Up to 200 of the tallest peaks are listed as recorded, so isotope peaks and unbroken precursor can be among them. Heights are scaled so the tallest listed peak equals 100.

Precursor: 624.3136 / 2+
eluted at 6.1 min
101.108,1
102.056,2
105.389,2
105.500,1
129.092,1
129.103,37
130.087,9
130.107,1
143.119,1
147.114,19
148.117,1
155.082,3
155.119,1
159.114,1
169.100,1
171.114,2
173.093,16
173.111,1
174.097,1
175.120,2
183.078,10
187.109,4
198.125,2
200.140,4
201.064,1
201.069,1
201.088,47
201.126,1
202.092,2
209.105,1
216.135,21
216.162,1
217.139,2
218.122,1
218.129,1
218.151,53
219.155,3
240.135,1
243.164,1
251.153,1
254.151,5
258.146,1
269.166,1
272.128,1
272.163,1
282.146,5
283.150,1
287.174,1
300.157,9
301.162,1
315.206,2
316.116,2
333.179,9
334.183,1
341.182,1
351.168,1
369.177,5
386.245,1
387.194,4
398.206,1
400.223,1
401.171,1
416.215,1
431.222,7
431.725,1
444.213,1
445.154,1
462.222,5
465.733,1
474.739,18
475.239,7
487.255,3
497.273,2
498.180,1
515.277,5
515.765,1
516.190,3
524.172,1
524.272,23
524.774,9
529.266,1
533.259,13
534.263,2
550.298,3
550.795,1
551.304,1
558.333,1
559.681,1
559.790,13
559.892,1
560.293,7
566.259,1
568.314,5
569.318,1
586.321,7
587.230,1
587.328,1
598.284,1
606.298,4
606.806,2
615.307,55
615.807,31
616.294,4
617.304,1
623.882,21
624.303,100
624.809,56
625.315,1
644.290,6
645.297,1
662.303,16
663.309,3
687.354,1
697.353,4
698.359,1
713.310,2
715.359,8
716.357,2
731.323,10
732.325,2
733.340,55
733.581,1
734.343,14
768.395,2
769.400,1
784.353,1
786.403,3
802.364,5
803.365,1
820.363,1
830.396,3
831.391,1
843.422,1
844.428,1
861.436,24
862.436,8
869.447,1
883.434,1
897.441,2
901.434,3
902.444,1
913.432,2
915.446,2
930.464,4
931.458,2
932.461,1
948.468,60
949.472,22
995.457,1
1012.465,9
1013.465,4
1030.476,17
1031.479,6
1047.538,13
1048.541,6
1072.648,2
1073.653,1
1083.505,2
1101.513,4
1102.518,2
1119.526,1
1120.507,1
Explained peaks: y9 = 948.468, y7 = 733.340, parent-H2O++ = 615.307, y2 = 218.151, b2 = 201.088, y1-H2O = 129.103, parent-H2O++ isotope = 615.807, y8 = 861.436, y10++ = 524.272, y9 isotope = 949.472, int SK = 216.135, y1 = 147.114, y9++ = 474.739, b10 = 1030.476, y6 = 662.303, a2 = 173.093, y7 isotope = 734.343, y5 = 533.259, y11++ = 559.790, y10 = 1047.538, b2-H2O = 183.078, y3 = 333.179, b3 = 300.157, y10++ isotope = 524.774, b10-H2O = 1012.465, y1-NH3 = 130.087, b7 = 715.359, y8 isotope = 862.436, y9++ isotope = 475.239, y8++ = 431.222, y11++ isotope = 560.293, b6 = 586.321, b10 isotope = 1031.479, y6-H2O = 644.290, y10 isotope = 1048.541, b3-H2O = 282.146, b4-H2O = 369.177, b6-H2O = 568.314, y4 = 462.222, b10-H2O isotope = 1013.465, b11 = 1101.513, y2-H2O = 200.140, b7-H2O = 697.353, b4 = 387.194, y9-H2O = 930.464, int VS = 187.109, y6 isotope = 663.309, b8 = 786.403, y2 isotope = 219.155, b11 isotope = 1102.518, int SK-H2O = 198.125, a1 = 102.056, b9 = 915.446, y5 isotope = 534.263, b8-H2O = 768.395, b2 isotope = 202.092, b11-H2O = 1083.505, b7 isotope = 716.357, int VSK = 315.206, b5-H2O = 497.273, int AV = 171.114, int SK isotope = 217.139, b9-H2O = 897.441, int AED = 316.116, int VS-CO = 159.114, int AV-CO = 143.119, int SKAE = 416.215, y9-H2O++ = 465.733, y8-H2O = 843.422, y1-H2O isotope = 130.107, b6 isotope = 587.328, b3 isotope = 301.162, y6-H2O isotope = 645.297, y8++ isotope = 431.725, b6-H2O isotope = 569.318, int AEAE = 401.171, b7-H2O isotope = 698.359, int AVS = 258.146, y4-H2O = 444.213, y2-NH3 = 201.126, y8-H2O isotope = 844.428, y1 isotope = 148.117, imm K = 101.108, y3 isotope = 334.183, a3 = 272.163, b8-H2O isotope = 769.400, int KAEA = 400.223, int AEA = 272.128, int AVSK = 386.245, int VS-H2O = 169.100, a2 isotope = 174.097, b3-H2O isotope = 283.150, int SKA = 287.174, int AVS-H2O = 240.135
Peptide: EAVSKAEAEDAK
Confidence: 0.99
Modified residues: none | Chemical formula: C51H86N14O22 | Calculated monoisotopic mass: 1246.6041 Da | Precursor mass error: +6.8 ppm | Bonds covered: 11 of 11 | Precursor neutral mass: 1246.613 Da

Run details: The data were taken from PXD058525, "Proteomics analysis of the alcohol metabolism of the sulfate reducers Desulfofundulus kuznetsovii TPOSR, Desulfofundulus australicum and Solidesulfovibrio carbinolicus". Sample conditions: material: cells; genotype: wild type; treatment: electron donor: ethanol; dose: 20 mM; medium: sulfate basal medium with cobalt and vitamin B12; time: mid-exponential phase. The protease here was trypsin. MS instrument: Orbitrap Exploris 480 | fragmentation: HCD.